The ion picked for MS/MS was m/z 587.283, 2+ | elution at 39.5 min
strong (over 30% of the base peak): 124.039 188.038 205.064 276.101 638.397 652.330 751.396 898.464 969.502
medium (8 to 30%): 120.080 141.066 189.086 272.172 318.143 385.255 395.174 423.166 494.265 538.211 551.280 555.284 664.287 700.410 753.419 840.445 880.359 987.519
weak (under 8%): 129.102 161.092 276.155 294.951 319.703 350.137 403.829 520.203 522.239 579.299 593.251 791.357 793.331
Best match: GM(ox)AFVTFQEK
Reliability: high, 99%
Mods: oxidation on M2 | Calculated monoisotopic mass: 1172.5536 Da | Explained intensity: 57% | Organism: Homo sapiens | Precursor neutral mass: 1172.551 Da
Identified fragments:
| m/z | ion |
|---|---|
| 120.080 | immonium F |
| 129.102 | y(1)-18 |
| 141.066 | b(2)-64 |
| 205.064 | b(2) |
| 276.101 | b(3) |
| 276.155 | y(2) |
| 395.174 | a(4) |
| 423.166 | b(4) |
| 522.239 | b(5) |
| 551.280 | y(4) |
| 555.284 | parent-64^2 |
| 652.330 | y(5) |
| 751.396 | y(6) |
| 898.464 | y(7) |
| 969.502 | y(8) |

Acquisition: Organism: Homo sapiens. Fragmentation technique: HCD.